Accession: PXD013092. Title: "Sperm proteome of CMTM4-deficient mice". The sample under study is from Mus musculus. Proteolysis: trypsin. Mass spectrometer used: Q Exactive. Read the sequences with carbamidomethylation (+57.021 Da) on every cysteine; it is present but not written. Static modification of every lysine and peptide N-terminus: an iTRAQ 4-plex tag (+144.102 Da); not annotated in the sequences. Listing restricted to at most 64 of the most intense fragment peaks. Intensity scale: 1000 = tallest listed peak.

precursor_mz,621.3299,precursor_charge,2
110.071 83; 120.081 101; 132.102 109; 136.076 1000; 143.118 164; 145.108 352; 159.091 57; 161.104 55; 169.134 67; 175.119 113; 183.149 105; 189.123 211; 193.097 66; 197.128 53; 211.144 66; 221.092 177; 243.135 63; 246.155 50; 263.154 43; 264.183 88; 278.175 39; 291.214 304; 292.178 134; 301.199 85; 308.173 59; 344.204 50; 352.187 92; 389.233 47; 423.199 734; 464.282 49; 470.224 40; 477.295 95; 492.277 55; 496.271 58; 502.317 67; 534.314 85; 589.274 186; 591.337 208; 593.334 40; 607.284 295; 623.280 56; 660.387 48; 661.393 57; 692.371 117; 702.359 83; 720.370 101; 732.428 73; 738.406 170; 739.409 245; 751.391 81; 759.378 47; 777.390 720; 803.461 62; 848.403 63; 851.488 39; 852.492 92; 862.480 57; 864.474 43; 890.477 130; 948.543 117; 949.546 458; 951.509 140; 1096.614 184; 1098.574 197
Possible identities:
* YDPSIGIYGL - 99%
Modifications: only the fixed ones
Monoisotopic mass: 1240.6461 Da
Mass error: -0.7 ppm
Explained intensity: 50%
Backbone bonds with an ion: 8 of 9
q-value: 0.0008
Protein match: Large ribosomal subunit protein uL5 (Rpl11, Q9CXW4)
Observed mass: 1240.645 Da
Residues whose order the peaks leave open: P3-S4
Assignments: 132.10 -> y1, 136.08 -> immonium Y, 145.11 -> cleaved tag, 189.12 -> y2, 193.10 -> YG-CO internal, 221.09 -> YG internal, 308.17 -> b1, 352.19 -> y3, 423.20 -> b2, 589.27 -> b4-H2O, 607.28 -> b4, 692.37 -> a5, 702.36 -> b5-H2O, 720.37 -> b5, 759.38 -> b6-H2O, 777.39 -> b6, 862.48 -> a7, 890.48 -> b7